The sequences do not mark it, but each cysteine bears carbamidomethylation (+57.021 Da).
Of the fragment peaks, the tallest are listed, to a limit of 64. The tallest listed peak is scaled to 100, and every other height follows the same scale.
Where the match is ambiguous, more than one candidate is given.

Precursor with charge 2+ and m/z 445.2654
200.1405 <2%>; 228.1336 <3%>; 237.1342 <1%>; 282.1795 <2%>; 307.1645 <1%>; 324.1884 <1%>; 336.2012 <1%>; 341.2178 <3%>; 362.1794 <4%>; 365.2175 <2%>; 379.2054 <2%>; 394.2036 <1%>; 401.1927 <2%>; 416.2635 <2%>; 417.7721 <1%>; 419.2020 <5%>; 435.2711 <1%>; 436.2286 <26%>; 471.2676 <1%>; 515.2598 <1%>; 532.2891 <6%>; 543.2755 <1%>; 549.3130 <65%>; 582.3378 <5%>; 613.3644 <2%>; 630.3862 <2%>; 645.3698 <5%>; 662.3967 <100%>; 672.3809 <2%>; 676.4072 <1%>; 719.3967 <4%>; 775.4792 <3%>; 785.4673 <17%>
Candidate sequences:
#1 NLLFNLR - 0.45
#2 NILQVFR - 0.15
#3 another sequence or form - 0.40
More than one peptide fits the precursor and some of the fragments.
Assignments (top candidate):
| m/z | ion |
|---|---|
| 200.1405 | a2 |
| 228.1336 | b2 |
| 324.1884 | b3-NH3 |
| 341.2178 | b3 |
| 532.2891 | y4-NH3 |
| 549.3130 | y4 |
| 645.3698 | y5-NH3 |
| 662.3967 | y5 |
| 775.4792 | y6 |

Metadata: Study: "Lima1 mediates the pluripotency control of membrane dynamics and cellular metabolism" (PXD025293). This one is from Mus musculus. Sample details: treatment: proximity-dependent biotinylation of Lima1 interactors; extract: anti-biotin antibody enrichment of biotinylated peptides. Proteolysis: trypsin. Note that the instrument was timsTOF Pro. Fragment m/z values are singly charged equivalents where a charge could be assigned, and as recorded otherwise.